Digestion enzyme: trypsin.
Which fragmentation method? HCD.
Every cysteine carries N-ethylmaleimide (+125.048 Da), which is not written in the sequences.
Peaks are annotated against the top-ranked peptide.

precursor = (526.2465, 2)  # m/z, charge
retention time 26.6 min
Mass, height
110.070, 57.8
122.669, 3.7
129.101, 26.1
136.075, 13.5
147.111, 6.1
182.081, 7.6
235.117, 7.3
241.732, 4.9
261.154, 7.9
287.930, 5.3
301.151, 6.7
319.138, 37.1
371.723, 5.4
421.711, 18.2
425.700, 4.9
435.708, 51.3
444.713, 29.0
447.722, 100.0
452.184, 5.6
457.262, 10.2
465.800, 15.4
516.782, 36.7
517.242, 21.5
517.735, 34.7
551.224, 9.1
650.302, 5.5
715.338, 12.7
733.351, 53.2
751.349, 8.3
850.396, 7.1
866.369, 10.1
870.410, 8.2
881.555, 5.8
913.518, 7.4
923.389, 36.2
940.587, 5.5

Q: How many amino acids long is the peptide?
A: Its length is 9 residues.

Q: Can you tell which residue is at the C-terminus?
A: Tyrosine [Y].

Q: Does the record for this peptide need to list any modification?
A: None to report.

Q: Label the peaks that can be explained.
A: 182.081 [y1 +Y]; 319.138 [y2 +H]; 551.224 [y4 +TM]; 866.369 [y7 +DTV]; 923.389 [y8 +G]; 301.151 [b3 +KGD]; 733.351 [b7]; 870.410 [b8 +H]; 435.708 [b8++]; 715.338 [b7-H2O]; 517.242 [precursor-H2O++]; 517.735 [precursor-NH3++]; 110.070 [imm H]; 136.075 [imm Y]

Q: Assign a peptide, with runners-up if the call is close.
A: KGDTVTMHY (confident)

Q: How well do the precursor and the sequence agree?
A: The m/z calculates to 526.2475, so the error is -1.9 ppm.

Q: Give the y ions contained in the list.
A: y1, y2, y4, y7 and y8.

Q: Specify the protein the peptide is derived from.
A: peptidylprolyl isomerase (AAT19DRAFT_13362, A0A061B4V9, Rhodotorula toruloides), residues 19 to 27; the same sequence is also encoded elsewhere (other genes: 1).

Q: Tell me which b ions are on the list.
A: b3, b7 and b8.